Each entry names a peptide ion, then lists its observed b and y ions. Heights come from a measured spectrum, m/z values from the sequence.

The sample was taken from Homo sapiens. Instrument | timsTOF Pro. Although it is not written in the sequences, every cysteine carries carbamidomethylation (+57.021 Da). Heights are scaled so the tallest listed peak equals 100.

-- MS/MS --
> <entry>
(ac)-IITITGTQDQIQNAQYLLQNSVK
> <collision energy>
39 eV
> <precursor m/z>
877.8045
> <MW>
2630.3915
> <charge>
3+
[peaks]
mz 269.186 abund 94 <b2>
mz 333.213 abund 42 <y3>
mz 370.234 abund 99 <b3>
mz 447.256 abund 68 <y4>
mz 483.318 abund 83 <b4>
mz 575.315 abund 100 <y5>
mz 584.365 abund 49 <b5>
mz 639.346 abund 92 <y11++>
mz 688.399 abund 64 <y6>
mz 703.375 abund 47 <y12++>
mz 742.435 abund 68 <b7>
mz 801.483 abund 13 <y7>
mz 870.493 abund 68 <b8>
mz 964.546 abund 99 <y8>
mz 1075.048 abund 47 <y19++>
mz 1092.605 abund 60 <y9>
mz 1113.579 abund 77 <b10>
mz 1226.663 abund 44 <b11>
mz 1238.656 abund 30 <y22++>
mz 1277.685 abund 27 <y11>
mz 1405.743 abund 70 <y12>
mz 1646.886 abund 13 <y14>

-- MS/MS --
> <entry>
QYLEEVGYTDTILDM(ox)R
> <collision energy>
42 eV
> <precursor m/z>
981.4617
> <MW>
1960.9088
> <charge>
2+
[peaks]
mz 292.129 abund 71 <b2>
mz 322.154 abund 55 <y2>
mz 405.213 abund 84 <b3>
mz 437.181 abund 94 <y3>
mz 550.265 abund 55 <y4>
mz 663.298 abund 38 <b5>
mz 663.349 abund 38 <y5>
mz 762.367 abund 100 <b6>
mz 879.424 abund 69 <y7>
mz 980.472 abund 69 <y8>
mz 982.452 abund 61 <b8>
mz 1200.557 abund 30 <y10>
mz 1299.625 abund 14 <y11>
mz 1428.667 abund 41 <y12>

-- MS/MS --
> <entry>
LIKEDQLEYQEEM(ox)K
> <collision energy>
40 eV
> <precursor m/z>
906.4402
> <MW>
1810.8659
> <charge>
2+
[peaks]
mz 355.270 abund 78 <b3>
mz 423.191 abund 85 <y3>
mz 484.313 abund 100 <b4>
mz 552.233 abund 59 <y4>
mz 599.340 abund 68 <b5>
mz 680.292 abund 28 <y5>
mz 727.398 abund 80 <b6>
mz 840.483 abund 33 <b7>
mz 843.355 abund 68 <y6>
mz 969.525 abund 49 <b8>
mz 972.398 abund 59 <y7>
mz 1085.482 abund 14 <y8>
mz 1260.647 abund 72 <b10>
mz 1389.690 abund 87 <b11>
mz 1457.610 abund 13 <y11>
mz 1518.732 abund 34 <b12>

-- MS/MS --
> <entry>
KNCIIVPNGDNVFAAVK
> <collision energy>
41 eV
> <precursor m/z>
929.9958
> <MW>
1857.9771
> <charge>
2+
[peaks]
mz 246.181 abund 39 <y2>
mz 388.255 abund 42 <y4>
mz 403.176 abund 31 <b3>
mz 516.260 abund 55 <b4>
mz 535.324 abund 43 <y5>
mz 629.344 abund 51 <b5>
mz 634.392 abund 14 <y6>
mz 728.412 abund 100 <b6>
mz 920.484 abund 31 <y9>
mz 996.530 abund 32 <b9>
mz 1131.579 abund 47 <y11>
mz 1230.648 abund 44 <y12>
mz 1343.732 abund 7 <y13>

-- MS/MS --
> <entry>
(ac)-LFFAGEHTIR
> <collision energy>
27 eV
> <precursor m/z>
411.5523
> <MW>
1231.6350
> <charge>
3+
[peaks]
mz 263.658 abund 35 <y4++>
mz 288.203 abund 26 <y2>
mz 303.170 abund 33 <b2>
mz 328.180 abund 31 <y5++>
mz 356.690 abund 38 <y6++>
mz 389.251 abund 36 <y3>
mz 392.209 abund 51 <y7++>
mz 465.743 abund 37 <y8++>
mz 526.310 abund 100 <y4>
mz 655.352 abund 12 <y5>
mz 712.374 abund 30 <y6>
mz 783.411 abund 52 <y7>
mz 930.479 abund 32 <y8>

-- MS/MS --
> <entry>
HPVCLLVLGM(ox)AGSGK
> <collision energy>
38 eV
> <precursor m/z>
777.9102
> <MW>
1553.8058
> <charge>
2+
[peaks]
mz 235.119 abund 75 <b2>
mz 291.166 abund 49 <y3>
mz 348.188 abund 76 <y4>
mz 419.225 abund 75 <y5>
mz 607.302 abund 37 <b5>
mz 623.282 abund 13 <y7>
mz 720.386 abund 75 <b6>
mz 736.366 abund 67 <y8>
mz 819.455 abund 13 <b7>
mz 835.434 abund 100 <y9>
mz 932.539 abund 40 <b8>
mz 948.518 abund 77 <y10>
mz 1061.602 abund 40 <y11>
mz 1221.633 abund 33 <y12>

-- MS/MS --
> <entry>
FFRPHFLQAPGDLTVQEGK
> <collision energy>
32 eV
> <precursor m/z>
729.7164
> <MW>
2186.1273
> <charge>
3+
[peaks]
mz 333.177 abund 19 <y3>
mz 343.182 abund 20 <b5++>
mz 416.716 abund 31 <b6++>
mz 451.245 abund 26 <b3>
mz 461.235 abund 23 <y4>
mz 473.258 abund 18 <b7++>
mz 473.746 abund 16 <y9++>
mz 522.272 abund 48 <y10++>
mz 537.288 abund 100 <b8++>
mz 548.298 abund 11 <b4>
mz 557.791 abund 42 <y11++>
mz 560.304 abund 18 <y5>
mz 572.806 abund 99 <b9++>
mz 621.820 abund 18 <y12++>
mz 649.843 abund 51 <b11++>
mz 661.352 abund 21 <y6>
mz 678.362 abund 24 <y13++>
mz 685.357 abund 38 <b5>
mz 707.357 abund 12 <b12++>
mz 763.899 abund 3 <b13++>
mz 774.436 abund 16 <y7>
mz 814.423 abund 14 <b14++>
mz 832.425 abund 15 <b6>
mz 889.463 abund 10 <y8>
mz 945.509 abund 9 <b7>
mz 946.484 abund 17 <y9>
mz 992.507 abund 16 <b17++>
mz 1020.537 abund 13 <y18++>
mz 1021.018 abund 12 <b18++>
mz 1043.537 abund 24 <y10>
mz 1073.568 abund 12 <b8>
mz 1114.574 abund 12 <y11>
mz 1144.605 abund 2 <b9>
mz 1242.632 abund 13 <y12>

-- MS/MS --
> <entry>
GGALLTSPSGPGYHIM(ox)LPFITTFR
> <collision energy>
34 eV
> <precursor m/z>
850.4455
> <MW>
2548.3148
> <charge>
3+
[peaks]
mz 299.171 abund 78 <b4>
mz 412.255 abund 61 <b5>
mz 423.235 abund 52 <y3>
mz 513.303 abund 15 <b6>
mz 524.283 abund 28 <y4>
mz 600.335 abund 61 <b7>
mz 637.367 abund 24 <y5>
mz 697.388 abund 25 <b8>
mz 784.435 abund 84 <y6>
mz 841.441 abund 30 <b10>
mz 854.948 abund 24 <y14++>
mz 881.488 abund 48 <y7>
mz 883.451 abund 44 <b18++>
mz 883.458 abund 38 <y15++>
mz 926.974 abund 39 <y16++>
mz 975.501 abund 100 <y17++>
mz 994.572 abund 38 <y8>
mz 1019.017 abund 65 <y18++>
mz 1069.541 abund 90 <y19++>
mz 1126.083 abund 57 <y20++>
mz 1141.607 abund 32 <y9>
mz 1182.625 abund 46 <y21++>
mz 1391.750 abund 52 <y11>

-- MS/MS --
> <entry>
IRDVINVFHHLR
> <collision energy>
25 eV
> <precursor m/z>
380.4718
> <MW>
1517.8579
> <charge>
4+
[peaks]
mz 270.192 abund 45 <b2>
mz 281.664 abund 62 <y4++>
mz 288.203 abund 44 <y2>
mz 355.198 abund 35 <y5++>
mz 385.219 abund 61 <b3>
mz 404.732 abund 59 <y6++>
mz 425.262 abund 70 <y3>
mz 484.288 abund 58 <b4>
mz 562.321 abund 100 <y4>
mz 597.372 abund 21 <b5>
mz 709.389 abund 34 <y5>
mz 711.415 abund 31 <b6>

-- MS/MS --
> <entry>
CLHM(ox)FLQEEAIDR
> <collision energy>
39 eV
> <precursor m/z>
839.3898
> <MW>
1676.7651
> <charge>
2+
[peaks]
mz 411.181 abund 100 <b3>
mz 474.267 abund 45 <y4>
mz 558.216 abund 57 <b4>
mz 705.285 abund 61 <b5>
mz 732.352 abund 25 <y6>
mz 860.411 abund 42 <y7>
mz 1404.658 abund 63 <y11>